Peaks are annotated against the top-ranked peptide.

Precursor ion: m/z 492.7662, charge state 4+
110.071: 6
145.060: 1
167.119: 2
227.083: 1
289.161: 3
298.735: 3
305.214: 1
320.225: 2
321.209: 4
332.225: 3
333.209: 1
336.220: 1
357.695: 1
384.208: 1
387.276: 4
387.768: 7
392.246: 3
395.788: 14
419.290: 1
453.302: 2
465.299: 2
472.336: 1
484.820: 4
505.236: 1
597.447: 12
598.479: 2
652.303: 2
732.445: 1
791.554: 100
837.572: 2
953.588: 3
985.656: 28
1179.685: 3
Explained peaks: H immonium = 110.071, b3 = 953.588, y2 = 289.161, b5 = 1179.685, y5 = 652.303, cleaved tag = 305.214, y4 = 505.236
Peptide: [+304.2071]-TDK[+304.2071]PEHFTDNR
How sure: 90%
Calculated monoisotopic mass: 1967.0358 Da | Error: -0.0 ppm | Share of listed intensity explained: 8% | Cleavages seen: 5 of 10 | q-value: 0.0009 | Order not fixed by the main ion series: T1-K3, P4-E5, T8-D9, N10-R11

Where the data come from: The sample material stems from Rattus norvegicus. Conditions of this sample: material: primary neurons. Proteins were digested with trypsin. Acquired on Orbitrap Exploris 480. These are deconvoluted peaks, so an ion of higher charge, the precursor included, can appear at its 1+ m/z.